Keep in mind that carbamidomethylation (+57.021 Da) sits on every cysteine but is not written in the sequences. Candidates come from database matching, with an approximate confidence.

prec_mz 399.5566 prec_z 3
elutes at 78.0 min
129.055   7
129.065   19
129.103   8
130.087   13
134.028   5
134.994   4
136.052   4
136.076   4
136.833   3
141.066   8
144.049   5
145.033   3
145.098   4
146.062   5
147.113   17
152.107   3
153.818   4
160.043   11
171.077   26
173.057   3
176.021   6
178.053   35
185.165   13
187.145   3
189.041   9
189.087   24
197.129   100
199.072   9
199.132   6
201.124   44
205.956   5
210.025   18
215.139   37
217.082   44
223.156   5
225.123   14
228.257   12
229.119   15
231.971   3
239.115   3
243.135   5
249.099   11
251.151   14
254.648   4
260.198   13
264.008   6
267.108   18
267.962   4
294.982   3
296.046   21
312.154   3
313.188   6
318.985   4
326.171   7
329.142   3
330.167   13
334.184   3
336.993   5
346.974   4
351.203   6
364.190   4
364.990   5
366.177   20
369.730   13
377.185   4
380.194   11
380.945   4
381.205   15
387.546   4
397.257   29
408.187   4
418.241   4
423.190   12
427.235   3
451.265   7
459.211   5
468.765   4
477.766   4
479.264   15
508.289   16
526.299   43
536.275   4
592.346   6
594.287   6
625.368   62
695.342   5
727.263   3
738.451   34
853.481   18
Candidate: ELTDLVEHLK (firm, 99%)
Modifications: none; Precursor mass error: +2.6 ppm; Matched intensity: 39%; Bond coverage: 8 of 9; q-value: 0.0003; Observed mass: 1195.648 Da
Assignments:
129.103 → y1-H2O
130.087 → y1-NH3
147.113 → y1
199.132 → y3++
215.139 → a2
225.123 → b2-H2O
243.135 → b2
254.648 → y4-H2O++
260.198 → y2
312.154 → internal LTD-H2O
313.188 → y5++
326.171 → b3-H2O
330.167 → internal LTD
366.177 → internal VEH
369.730 → y6++
380.194 → internal EHL
397.257 → y3
418.241 → y7-H2O++
459.211 → b4
468.765 → y8-H2O++
477.766 → y8++
479.264 → internal LVEH
508.289 → y4-H2O
526.299 → y4
625.368 → y5
738.451 → y6
853.481 → y7

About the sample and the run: Material from Temnothorax nylanderi was analysed. The proteins had been digested by trypsin. Spectra were recorded on Q Exactive HF using HCD fragmentation.